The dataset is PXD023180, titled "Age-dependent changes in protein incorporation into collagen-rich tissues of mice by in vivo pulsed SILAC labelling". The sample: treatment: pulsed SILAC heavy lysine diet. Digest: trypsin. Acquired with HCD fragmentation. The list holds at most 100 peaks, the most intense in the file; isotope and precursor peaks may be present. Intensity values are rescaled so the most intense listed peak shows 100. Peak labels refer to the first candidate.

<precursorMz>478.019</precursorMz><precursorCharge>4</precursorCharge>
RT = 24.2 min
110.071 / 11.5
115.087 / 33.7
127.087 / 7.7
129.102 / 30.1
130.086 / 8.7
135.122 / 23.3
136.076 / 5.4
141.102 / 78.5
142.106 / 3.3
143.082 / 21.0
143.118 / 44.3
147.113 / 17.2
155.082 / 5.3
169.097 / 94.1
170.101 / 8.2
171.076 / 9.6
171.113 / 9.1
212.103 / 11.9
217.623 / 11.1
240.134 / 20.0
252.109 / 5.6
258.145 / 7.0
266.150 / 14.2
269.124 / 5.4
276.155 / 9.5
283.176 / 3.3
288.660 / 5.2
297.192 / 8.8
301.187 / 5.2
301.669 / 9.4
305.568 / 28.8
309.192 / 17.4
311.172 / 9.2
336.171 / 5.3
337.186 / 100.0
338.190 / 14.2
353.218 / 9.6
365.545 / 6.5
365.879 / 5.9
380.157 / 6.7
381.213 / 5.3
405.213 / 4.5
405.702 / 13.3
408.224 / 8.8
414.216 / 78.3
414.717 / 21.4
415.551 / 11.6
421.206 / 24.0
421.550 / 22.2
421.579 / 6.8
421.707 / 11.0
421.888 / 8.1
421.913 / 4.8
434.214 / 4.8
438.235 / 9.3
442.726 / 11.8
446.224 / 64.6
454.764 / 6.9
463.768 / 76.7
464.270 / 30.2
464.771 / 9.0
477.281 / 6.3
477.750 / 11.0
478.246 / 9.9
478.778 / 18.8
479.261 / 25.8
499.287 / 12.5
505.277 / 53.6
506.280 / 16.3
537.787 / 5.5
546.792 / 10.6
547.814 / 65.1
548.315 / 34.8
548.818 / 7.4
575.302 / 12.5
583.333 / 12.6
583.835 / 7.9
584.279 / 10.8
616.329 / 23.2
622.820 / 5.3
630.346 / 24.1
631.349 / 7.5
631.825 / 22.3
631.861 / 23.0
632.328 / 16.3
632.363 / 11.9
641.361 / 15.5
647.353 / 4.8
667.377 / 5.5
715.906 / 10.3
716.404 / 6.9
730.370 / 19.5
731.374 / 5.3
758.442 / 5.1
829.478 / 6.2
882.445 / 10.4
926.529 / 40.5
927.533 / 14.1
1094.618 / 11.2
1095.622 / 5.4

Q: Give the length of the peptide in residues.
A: Its length is 20 residues.

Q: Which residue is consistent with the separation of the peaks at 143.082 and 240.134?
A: Measured gap 97.052 versus residue mass 97.053: a match to proline (P).

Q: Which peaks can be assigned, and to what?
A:
147.11: y1
276.16: y2
630.35: y5
758.44: y6
829.48: y7
926.53: y8
463.77: y8++
499.29: y9++
1094.62: y10
547.81: y10++
365.55: y10+++
583.33: y11++
631.86: y12++
421.58: y12+++
667.38: y13++
715.91: y14++
143.08: b2
240.13: b3
311.17: b4
408.22: b5
647.35: b8
129.10: y1-H2O
130.09: y1-NH3
258.15: y2-H2O
454.76: y8-H2O++
115.09: a2
283.18: a4
266.15: int PAP
297.19: int PAK
337.19: int APAP
505.28: int PAPAPA
338.19: int APAP isotope
365.88: y10+++ isotope
421.91: y12+++ isotope
464.27: y8++ isotope
464.77: y8++ 2nd isotope
506.28: int PAPAPA isotope
548.32: y10++ isotope
548.82: y10++ 2nd isotope
583.84: y11++ isotope
631.35: y5 isotope
632.36: y12++ isotope
716.40: y14++ isotope
927.53: y8 isotope
1095.62: y10 isotope

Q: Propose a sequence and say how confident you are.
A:
* AAPAPAPAPAPAPAKPKEEK	99%

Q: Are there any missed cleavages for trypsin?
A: Uncut after K17; total 1.

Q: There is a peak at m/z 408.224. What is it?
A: Assignment for m/z 408.224: b5, i.e. the first 5 residues (AAPAP), charge 1+.